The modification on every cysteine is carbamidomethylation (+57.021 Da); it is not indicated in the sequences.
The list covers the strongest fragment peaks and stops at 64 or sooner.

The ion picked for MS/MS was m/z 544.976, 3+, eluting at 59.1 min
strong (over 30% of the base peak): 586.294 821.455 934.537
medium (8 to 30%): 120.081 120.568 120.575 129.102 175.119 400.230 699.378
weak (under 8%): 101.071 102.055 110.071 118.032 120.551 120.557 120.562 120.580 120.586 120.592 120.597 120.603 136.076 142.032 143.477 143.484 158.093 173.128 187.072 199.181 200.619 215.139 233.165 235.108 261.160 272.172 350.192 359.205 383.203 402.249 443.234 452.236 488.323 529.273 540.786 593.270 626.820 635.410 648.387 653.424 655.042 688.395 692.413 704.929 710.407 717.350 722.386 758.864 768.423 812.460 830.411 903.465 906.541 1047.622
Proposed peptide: KFLVGFELLGEPQR
Probability: 99%
Elemental formula: C77H121N19O20 | Calculated mass: 1631.9035 Da | Intensity explained: 61% | Backbone bonds with an ion: 8 of 13 | Neutral mass: 1631.906 Da
Assignments:
175.119	y1+
400.230	y3+
200.619	y3++
529.273	y4+
586.294	y5+
699.378	y6+
350.192	y6++
812.460	y7+
488.323	b4+
692.413	b6+
821.455	b7+
934.537	b8+
1047.622	b9+
158.093	y1-NH3+
383.203	y3-NH3+
906.541	a8+
187.072	int GE
233.165	int FL-CO
261.160	int FL
101.071	immonium Q
102.055	immonium E
120.081	immonium F

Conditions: The protease used was trypsin. MS used: Orbitrap Ascend.